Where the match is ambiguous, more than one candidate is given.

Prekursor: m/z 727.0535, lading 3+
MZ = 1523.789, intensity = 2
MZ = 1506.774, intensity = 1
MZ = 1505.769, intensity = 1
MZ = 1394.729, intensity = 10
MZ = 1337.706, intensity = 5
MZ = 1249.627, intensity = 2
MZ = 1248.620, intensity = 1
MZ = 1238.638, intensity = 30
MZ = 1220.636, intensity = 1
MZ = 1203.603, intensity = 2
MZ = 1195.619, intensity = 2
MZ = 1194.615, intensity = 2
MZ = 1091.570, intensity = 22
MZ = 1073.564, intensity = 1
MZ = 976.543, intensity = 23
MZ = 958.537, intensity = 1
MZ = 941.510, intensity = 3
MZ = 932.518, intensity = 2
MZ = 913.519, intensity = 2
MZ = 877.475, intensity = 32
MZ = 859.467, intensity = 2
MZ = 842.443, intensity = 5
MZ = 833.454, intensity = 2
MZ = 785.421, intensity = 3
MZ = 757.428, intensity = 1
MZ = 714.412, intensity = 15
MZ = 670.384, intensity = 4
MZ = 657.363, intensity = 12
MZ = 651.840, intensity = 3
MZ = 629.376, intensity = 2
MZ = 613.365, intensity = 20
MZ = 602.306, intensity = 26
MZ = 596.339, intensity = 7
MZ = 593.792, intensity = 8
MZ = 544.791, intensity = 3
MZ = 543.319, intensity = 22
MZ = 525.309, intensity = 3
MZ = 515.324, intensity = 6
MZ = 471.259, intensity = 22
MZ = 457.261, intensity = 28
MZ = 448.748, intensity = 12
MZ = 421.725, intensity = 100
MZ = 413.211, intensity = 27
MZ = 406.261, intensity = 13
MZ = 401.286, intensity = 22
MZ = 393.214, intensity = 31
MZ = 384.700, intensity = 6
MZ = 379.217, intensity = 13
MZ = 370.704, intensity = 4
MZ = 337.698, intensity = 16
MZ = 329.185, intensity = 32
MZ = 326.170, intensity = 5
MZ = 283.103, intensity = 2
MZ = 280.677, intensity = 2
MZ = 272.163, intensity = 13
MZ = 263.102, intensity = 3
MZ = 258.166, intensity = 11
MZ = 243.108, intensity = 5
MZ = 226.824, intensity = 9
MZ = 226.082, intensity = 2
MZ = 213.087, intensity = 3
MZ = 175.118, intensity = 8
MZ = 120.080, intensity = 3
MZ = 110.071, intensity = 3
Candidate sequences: {"(+304.21)-THNQGVFDVYTPDILR": "99%"}
Chemical formula: C92[13C]7H152N24[15N]2O29
Mass error: -0.3 ppm
Bonds covered: 13 of 15
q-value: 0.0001
Fragment ions:
- 110.07: H immonium
- 120.08: F immonium
- 175.12: y1
- 213.09: int PD
- 243.11: int NQ
- 263.10: int FD
- 272.16: b2++
- 326.17: int PDI
- 329.19: b3++
- 384.70: b4-NH3++
- 393.21: b4++
- 401.29: y3
- 406.26: b1
- 413.21: b5-NH3++
- 421.73: b5++
- 471.26: b6++
- 515.32: a2
- 525.31: b2-H2O
- 543.32: b2
- 544.79: b7++
- 593.79: b8-NH3++
- 596.34: y5-NH3
- 602.31: b8++
- 613.37: y5
- 651.84: b9++
- 657.36: b3
- 714.41: y6
- 757.43: a4
- 785.42: b4
- 842.44: b5
- 859.47: y7-H2O
- 877.48: y7
- 913.52: a6
- 941.51: b6
- 958.54: y8-H2O
- 976.54: y8
- 1073.56: y9-H2O
- 1091.57: y9
- 1203.60: b8
- 1220.64: y10-H2O
- 1238.64: y10
- 1337.71: y11
- 1394.73: y12
- 1505.77: y13-NH3
- 1506.77: y13-NH3 iso1

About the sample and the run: The peptides come from proteins digested with trypsin. Recorded on Orbitrap Fusion Lumos.